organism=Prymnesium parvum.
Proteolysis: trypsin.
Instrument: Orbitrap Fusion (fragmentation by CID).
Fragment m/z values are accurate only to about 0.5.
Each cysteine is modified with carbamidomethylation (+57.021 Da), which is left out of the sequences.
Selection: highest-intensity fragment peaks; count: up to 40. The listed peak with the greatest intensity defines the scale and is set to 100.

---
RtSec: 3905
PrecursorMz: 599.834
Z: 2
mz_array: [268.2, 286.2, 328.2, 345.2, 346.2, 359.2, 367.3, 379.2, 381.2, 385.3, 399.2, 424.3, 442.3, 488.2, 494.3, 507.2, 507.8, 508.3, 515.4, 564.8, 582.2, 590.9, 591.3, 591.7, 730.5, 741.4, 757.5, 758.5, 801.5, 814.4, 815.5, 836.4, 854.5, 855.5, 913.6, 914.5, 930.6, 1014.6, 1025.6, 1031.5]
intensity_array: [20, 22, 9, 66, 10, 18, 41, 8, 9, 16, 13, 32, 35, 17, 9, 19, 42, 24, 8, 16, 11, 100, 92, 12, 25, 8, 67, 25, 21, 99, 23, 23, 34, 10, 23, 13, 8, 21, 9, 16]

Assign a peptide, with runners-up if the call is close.
ALTVGPSDIPTK, secure, 99%

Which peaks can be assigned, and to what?
ion	m/z
b3-H2O	268.2
b3	286.2
y3-NH3	328.2
y3	345.2
b4-H2O	367.3
y7²⁺	379.2
b4	385.3
b5-H2O	424.3
b5	442.3
y10²⁺	507.8
prec-H2O²⁺	590.9
b8	741.4
y7	757.5
y7 isotope	758.5
y8	814.4
y8 isotope	815.5
b9-H2O	836.4
b9	854.5
b9 isotope	855.5
y9	913.6
y9 isotope	914.5
y10	1014.6

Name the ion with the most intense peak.
The m/z 590.9 peak is prec-H2O²⁺, meaning the whole peptide after loss of water.

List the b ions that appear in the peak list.
b3, b4, b5, b8 and b9.